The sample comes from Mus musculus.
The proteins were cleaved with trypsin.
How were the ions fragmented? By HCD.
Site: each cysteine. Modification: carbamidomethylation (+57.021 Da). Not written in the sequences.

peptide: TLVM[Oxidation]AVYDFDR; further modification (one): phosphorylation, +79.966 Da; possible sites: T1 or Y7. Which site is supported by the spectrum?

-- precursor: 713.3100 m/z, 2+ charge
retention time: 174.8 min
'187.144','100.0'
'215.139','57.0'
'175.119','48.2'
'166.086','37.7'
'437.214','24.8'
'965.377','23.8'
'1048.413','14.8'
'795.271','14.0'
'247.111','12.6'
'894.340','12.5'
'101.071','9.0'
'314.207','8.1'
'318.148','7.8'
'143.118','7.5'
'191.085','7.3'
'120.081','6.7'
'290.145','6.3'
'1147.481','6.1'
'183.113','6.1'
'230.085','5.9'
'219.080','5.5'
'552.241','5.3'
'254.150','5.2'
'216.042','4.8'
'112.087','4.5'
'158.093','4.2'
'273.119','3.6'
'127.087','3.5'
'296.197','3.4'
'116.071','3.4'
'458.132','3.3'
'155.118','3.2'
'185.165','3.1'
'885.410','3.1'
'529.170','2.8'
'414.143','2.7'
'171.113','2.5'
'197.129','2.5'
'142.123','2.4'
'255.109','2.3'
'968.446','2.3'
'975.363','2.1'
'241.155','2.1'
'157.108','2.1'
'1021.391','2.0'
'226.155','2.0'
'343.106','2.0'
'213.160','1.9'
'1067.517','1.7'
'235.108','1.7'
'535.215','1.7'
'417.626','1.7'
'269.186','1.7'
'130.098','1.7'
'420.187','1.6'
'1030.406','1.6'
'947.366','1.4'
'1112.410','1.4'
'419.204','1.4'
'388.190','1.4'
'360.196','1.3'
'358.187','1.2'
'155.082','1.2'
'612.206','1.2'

Placement on Y7 fits b2 at 215.139, y5 at 795.271 and y7 at 965.377; placement on T1 does not. site: Y7 | peptide: TLVM[Oxidation]AVY[Phospho]DFDR.

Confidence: high, 99%
Fragment matches: 175.119 is y1; 290.145 is y2; 437.214 is y3; 552.241 is y4; 795.271 is y5; 894.340 is y6; 965.377 is y7; 1112.410 is y8; 215.139 is b2; 314.207 is b3; 157.108 is y1-H2O; 158.093 is y1-NH3; 273.119 is y2-NH3; 419.204 is y3-H2O; 420.187 is y3-NH3; 535.215 is y4-NH3; 947.366 is y7-H2O; 1048.413 is y8-CH4SO; 1147.481 is y9-CH4SO; 197.129 is b2-H2O; 296.197 is b3-H2O; 187.144 is a2; 143.118 is int. AV-CO; 171.113 is int. AV; 185.165 is int. LV-CO; 191.085 is int. M[Oxidation]A-CO; 213.160 is int. LV; 219.080 is int. M[Oxidation]A; 247.111 is int. VM[Oxidation]; 318.148 is int. VM[Oxidation]A; 343.106 is int. VY[Phospho]; 360.196 is int. LVM[Oxidation]; 414.143 is int. AVY[Phospho]; 458.132 is int. VY[Phospho]D; 529.170 is int. AVY[Phospho]D; 112.087 is R-NH3 immonium; 120.081 is F immonium; 216.042 is Y(ph) immonium